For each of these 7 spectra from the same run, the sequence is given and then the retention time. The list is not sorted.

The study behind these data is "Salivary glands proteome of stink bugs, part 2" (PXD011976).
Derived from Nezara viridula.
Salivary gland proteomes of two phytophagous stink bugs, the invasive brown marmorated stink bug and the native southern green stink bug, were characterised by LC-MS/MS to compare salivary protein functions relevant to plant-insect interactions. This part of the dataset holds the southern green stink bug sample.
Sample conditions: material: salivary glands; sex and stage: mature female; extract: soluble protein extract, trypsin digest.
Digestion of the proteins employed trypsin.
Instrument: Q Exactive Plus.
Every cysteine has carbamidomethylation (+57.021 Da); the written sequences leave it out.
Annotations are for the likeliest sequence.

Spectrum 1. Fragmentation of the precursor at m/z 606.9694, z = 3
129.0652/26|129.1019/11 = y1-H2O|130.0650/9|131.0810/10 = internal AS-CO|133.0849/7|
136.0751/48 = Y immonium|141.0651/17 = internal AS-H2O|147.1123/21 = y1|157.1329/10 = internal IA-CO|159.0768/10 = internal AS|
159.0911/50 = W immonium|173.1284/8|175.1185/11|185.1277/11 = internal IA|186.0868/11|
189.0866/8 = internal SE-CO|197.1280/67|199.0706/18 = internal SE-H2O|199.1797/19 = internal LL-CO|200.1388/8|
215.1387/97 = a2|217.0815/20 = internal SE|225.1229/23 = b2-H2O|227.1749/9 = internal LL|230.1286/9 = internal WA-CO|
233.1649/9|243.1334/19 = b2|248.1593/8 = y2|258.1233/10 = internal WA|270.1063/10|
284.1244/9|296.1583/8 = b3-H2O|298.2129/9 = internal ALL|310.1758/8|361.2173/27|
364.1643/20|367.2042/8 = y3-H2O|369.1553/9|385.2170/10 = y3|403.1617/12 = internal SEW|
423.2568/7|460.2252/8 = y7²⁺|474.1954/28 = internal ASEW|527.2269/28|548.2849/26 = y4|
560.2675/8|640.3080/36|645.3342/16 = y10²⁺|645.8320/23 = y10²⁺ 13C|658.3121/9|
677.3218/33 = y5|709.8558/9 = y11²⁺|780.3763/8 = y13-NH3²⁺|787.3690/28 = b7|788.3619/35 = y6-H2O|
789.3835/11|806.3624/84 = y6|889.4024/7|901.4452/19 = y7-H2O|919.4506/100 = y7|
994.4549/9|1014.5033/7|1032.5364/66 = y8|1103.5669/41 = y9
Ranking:
- EIASEWALLEEYHTK | very high, 99%
RT (min): 42.1

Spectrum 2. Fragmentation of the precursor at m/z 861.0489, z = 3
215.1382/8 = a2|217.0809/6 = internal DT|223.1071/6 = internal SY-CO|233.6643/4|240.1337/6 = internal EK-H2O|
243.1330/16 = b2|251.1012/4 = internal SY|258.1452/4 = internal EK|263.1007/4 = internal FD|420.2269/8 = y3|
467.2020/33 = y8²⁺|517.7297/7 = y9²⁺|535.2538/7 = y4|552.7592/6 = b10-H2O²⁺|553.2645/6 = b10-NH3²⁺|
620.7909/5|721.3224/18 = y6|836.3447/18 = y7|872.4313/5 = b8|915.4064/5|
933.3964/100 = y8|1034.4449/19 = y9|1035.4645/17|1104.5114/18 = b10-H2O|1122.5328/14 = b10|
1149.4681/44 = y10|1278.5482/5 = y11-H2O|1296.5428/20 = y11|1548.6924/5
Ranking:
- IEEKPSTSYSYFDTPDGEDCLK | very high, 99%
RT (min): 32.2

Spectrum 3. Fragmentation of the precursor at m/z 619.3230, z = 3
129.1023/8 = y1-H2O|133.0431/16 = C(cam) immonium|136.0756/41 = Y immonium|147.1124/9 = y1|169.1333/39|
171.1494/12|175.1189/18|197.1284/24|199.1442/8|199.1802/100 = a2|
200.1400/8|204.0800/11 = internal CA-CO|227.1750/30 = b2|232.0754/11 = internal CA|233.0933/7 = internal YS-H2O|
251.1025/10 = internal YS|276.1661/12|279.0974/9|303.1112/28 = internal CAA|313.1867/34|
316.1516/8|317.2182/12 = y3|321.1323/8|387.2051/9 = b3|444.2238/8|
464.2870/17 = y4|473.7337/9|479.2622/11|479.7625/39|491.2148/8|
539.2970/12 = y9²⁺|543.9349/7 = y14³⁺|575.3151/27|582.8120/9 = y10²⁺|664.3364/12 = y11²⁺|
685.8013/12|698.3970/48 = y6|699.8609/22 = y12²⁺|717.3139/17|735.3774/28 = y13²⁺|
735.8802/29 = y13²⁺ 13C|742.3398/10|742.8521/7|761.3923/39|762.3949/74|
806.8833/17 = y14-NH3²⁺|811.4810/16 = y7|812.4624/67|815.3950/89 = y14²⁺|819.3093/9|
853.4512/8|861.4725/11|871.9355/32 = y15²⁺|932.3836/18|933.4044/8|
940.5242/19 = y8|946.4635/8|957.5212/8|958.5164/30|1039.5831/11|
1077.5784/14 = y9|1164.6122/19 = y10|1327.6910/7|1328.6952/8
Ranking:
- ILCAAYSHELPHFGIK | very high, 99%
RT (min): 35.8

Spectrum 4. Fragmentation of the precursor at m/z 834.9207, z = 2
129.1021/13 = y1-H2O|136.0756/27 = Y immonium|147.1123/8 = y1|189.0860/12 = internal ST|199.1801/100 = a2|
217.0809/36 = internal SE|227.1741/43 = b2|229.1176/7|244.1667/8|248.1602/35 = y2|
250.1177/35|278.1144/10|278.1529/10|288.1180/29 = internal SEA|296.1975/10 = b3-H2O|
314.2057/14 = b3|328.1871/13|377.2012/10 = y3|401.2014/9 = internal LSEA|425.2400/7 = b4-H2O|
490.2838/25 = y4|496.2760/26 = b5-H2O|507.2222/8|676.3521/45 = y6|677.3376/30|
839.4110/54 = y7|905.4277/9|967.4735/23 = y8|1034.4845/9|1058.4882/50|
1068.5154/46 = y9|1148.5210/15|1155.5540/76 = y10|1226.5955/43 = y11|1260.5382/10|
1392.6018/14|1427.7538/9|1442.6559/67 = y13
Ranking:
- LLSEASTQYGELETK | very high, 99%
RT (min): 28.1

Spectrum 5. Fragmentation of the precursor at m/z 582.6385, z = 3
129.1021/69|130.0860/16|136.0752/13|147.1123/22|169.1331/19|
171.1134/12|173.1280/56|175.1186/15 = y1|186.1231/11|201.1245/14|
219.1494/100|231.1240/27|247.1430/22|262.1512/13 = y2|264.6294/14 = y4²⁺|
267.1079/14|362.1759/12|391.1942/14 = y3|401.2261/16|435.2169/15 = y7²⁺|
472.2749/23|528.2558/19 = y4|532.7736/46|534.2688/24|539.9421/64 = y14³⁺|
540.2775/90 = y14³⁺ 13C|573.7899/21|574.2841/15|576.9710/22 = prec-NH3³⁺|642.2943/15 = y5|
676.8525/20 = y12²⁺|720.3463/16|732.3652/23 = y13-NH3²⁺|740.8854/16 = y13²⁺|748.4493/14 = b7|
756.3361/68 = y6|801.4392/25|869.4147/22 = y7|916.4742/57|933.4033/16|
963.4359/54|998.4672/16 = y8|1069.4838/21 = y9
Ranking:
- KHQAVLAEINNHESR | very high, 99%
RT (min): 14.9

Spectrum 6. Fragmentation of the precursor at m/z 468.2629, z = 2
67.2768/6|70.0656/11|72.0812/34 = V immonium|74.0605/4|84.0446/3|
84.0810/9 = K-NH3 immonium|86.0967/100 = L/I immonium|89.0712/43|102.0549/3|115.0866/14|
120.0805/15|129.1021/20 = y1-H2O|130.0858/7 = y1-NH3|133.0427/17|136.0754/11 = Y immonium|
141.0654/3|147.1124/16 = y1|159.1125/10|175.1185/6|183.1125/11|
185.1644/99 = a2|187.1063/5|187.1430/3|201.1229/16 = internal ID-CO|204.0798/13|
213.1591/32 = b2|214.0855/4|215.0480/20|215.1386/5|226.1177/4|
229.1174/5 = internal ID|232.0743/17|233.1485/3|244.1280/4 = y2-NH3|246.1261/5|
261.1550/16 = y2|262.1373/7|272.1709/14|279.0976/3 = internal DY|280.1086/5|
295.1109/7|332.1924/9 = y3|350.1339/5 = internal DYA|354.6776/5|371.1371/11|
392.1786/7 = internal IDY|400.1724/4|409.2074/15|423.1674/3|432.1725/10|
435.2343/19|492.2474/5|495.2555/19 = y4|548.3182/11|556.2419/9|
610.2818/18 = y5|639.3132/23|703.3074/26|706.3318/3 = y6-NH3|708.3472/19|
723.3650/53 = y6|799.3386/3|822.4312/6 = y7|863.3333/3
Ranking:
- LVIDYANK | very high, 99%
RT (min): 23.6

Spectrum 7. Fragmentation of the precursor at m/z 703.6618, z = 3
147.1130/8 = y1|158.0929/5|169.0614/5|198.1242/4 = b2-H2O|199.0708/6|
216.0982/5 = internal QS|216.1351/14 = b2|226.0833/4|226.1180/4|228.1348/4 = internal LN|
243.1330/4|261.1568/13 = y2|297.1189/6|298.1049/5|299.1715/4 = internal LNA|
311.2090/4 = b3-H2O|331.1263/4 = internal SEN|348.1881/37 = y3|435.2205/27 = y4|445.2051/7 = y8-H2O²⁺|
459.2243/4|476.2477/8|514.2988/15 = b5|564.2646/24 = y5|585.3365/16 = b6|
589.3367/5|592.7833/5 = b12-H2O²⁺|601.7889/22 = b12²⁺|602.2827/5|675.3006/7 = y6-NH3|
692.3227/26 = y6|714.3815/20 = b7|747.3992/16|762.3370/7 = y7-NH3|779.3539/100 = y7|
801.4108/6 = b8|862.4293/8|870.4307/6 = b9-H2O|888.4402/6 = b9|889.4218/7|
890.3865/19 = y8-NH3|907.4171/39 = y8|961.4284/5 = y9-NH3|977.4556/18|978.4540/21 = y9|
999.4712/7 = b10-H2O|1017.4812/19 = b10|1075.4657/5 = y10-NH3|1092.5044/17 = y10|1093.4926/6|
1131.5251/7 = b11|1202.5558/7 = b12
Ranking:
- SKLNAAESSENAQSQESSNK | very high, 99%
RT (min): 12.1